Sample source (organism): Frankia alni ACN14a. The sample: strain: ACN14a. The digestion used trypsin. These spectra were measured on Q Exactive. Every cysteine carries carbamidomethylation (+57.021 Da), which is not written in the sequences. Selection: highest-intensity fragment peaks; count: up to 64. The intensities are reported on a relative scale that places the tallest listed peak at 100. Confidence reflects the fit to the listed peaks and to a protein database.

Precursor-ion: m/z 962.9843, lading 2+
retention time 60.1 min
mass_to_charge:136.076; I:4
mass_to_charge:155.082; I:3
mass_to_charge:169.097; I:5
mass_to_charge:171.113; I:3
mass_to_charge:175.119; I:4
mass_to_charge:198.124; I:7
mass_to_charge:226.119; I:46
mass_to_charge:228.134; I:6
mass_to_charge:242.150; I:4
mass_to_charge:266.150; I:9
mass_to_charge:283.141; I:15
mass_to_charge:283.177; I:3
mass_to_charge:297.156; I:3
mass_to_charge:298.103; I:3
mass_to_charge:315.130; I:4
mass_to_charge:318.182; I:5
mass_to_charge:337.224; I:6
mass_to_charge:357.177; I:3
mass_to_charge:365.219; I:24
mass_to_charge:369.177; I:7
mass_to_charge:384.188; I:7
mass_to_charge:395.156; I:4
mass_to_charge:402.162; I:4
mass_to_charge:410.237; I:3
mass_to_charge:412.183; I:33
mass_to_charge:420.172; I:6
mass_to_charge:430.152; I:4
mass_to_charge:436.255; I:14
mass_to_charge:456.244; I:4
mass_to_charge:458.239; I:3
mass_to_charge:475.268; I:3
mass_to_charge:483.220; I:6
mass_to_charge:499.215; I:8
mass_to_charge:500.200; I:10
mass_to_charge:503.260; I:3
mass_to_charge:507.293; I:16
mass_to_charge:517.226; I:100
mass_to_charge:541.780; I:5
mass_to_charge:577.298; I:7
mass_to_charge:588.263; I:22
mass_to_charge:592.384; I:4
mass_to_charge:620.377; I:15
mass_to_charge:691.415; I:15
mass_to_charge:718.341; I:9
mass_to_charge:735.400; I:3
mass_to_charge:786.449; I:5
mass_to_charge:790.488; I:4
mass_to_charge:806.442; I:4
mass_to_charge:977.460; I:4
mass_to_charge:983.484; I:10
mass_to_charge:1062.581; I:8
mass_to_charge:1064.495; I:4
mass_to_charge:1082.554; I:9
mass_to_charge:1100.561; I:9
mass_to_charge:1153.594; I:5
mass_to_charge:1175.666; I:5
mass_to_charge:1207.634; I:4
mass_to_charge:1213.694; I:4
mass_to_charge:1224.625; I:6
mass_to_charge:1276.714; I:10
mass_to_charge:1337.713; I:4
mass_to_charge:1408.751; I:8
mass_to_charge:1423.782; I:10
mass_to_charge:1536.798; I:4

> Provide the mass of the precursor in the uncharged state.
A neutral mass of 1923.954 Da follows from (m/z − 1.00728) × 2.

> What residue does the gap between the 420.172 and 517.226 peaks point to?
With a residue mass of 97.053, proline (P) matches the gap of 97.054.

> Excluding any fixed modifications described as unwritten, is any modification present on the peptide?
Nope.

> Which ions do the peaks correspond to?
[(228.134, "b3"), (242.150, "internal-GAL"), (266.150, "internal-PPA"), (283.141, "internal-PQG"), (297.156, "internal-APQ"), (315.130, "internal-QGE"), (357.177, "internal-GALD"), (365.219, "internal-PPAV"), (402.162, "y4-H2O"), (410.237, "internal-LAPQ"), (412.183, "internal-PQGE"), (420.172, "y4"), (436.255, "internal-PPAVA"), (456.244, "b5"), (499.215, "y5-H2O"), (500.200, "y5-NH3"), (507.293, "internal-PPAVAA"), (517.226, "y5"), (588.263, "y6"), (718.341, "b7"), (983.484, "b10"), (1082.554, "b11"), (1153.594, "b12"), (1207.634, "y13"), (1224.625, "b13"), (1337.713, "b14"), (1408.751, "b15")]

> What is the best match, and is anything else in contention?
VGALDFDPPAVAALAPQGES, 0.99

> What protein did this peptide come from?
Ferredoxin (fdx, Q0RCS5), residues 88 to 107.

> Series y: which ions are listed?
y4, y5, y6 and y13.

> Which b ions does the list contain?
b3, b5, b7, b10, b11, b12, b13, b14 and b15.